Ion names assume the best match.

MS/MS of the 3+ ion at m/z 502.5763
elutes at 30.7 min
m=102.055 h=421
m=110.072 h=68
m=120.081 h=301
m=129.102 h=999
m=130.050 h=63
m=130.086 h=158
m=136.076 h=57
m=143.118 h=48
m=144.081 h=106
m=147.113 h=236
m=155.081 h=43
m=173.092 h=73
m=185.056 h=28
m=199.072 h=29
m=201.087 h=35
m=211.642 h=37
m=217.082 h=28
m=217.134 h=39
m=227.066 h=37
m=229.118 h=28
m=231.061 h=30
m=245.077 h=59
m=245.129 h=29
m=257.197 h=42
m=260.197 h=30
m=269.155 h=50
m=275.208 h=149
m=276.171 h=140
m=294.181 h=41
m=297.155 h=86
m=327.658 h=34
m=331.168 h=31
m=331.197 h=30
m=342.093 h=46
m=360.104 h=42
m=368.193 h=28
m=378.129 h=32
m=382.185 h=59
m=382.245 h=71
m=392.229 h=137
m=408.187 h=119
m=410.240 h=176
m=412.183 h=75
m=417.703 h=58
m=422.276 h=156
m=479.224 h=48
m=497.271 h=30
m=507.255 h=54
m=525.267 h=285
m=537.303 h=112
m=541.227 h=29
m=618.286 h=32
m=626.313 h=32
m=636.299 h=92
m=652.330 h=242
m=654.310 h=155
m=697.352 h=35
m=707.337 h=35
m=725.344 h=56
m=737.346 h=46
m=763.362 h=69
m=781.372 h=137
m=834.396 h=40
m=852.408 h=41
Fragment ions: 147.113 = y1 +K | 275.208 = y2 +K | 422.276 = y3 +F | 211.642 = y3++ | 537.303 = y4 +D | 269.155 = y4++ | 652.330 = y5 +D | 781.372 = y6 +E | 852.408 = y7 +A | 297.155 = b3 +(-17.03)-QGK | 410.240 = b4 +L | 525.267 = b5 +D | 654.310 = b6 +E | 327.658 = b6++ | 725.344 = b7 +A | 129.102 = y1-H2O | 130.086 = y1-NH3 | 257.197 = y2-H2O | 763.362 = y6-H2O | 382.185 = y6-H2O++ | 834.396 = y7-H2O | 417.703 = y7-H2O++ | 392.229 = b4-H2O | 507.255 = b5-H2O | 636.299 = b6-H2O | 707.337 = b7-H2O | 382.245 = a4 | 497.271 = a5 | 626.313 = a6 | 697.352 = a7 | 173.092 = EA-CO internal | 201.087 = EA internal | 217.082 = DE-CO internal | 227.066 = DE-H2O internal | 229.118 = LD internal | 231.061 = DD internal | 245.077 = DE internal | 276.171 = FK internal | 342.093 = EDD-H2O internal | 360.104 = EDD internal | 378.129 = DDF internal | 102.055 = imm. E | 120.081 = imm. F
Peptide call: (-17.03)-QGKLDEAEDDFKK (0.99)
PTMs: cyclisation to pyroglutamate on the N-terminus
Calculated mass: 1504.7046 Da
Mass error: +1.7 ppm
Bonds covered: 10 of 12
Source protein: DnaJ homolog subfamily C member 3 (Dnajc3, Q91YW3)
Location: 118-130
Protein's organism: Mus musculus
Precursor neutral mass: 1504.707 Da

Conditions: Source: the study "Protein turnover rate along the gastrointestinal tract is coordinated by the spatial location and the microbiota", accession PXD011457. Species sampled: Mus musculus. Recorded for this sample: fraction: SAX fraction pH 3. Protein digestion was performed with trypsin. The fragments were produced by HCD.